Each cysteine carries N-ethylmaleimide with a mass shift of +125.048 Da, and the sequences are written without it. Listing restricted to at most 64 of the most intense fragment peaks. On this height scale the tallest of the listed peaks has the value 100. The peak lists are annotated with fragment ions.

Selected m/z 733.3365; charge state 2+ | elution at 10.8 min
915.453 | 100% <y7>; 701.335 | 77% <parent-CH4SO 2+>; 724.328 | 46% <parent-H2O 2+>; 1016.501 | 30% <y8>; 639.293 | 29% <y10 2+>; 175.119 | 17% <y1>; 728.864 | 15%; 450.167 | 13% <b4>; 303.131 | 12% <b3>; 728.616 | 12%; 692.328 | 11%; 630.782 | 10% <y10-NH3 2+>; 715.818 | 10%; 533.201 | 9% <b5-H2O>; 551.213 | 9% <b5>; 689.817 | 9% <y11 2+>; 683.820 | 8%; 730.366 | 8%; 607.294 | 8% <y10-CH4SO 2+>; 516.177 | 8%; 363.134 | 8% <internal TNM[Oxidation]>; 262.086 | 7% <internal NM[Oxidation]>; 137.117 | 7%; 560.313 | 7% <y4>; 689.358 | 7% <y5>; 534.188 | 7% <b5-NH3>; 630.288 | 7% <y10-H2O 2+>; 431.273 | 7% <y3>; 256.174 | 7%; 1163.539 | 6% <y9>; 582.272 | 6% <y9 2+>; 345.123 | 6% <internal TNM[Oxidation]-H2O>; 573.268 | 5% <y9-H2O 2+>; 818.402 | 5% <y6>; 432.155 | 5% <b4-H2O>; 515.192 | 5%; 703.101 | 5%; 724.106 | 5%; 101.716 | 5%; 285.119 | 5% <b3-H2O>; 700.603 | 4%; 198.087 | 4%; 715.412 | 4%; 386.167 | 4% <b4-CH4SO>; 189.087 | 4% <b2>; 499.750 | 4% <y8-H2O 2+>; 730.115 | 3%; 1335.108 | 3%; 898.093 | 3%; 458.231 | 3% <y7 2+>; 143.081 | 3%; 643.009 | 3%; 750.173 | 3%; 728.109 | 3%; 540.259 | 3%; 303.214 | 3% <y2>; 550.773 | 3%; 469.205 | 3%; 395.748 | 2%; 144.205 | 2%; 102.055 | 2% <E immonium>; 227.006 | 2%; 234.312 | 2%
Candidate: STNM[Oxidation]TPEEEQKR (near certain)
Chemical formula: C57H96N18O25S | Calculated monoisotopic mass: 1464.6515 Da | Mass error: +4.8 ppm | Bond coverage: 11 of 11

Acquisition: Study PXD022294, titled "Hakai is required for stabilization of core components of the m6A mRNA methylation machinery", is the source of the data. Species: Drosophila melanogaster. Sample conditions: strain: S2R+; material: cells; silac mix: Hakai knockdown (heavy) vs lacZ control knockdown (light), forward. The proteins underwent trypsin digestion. How were the spectra acquired? On Q Exactive Plus, using HCD.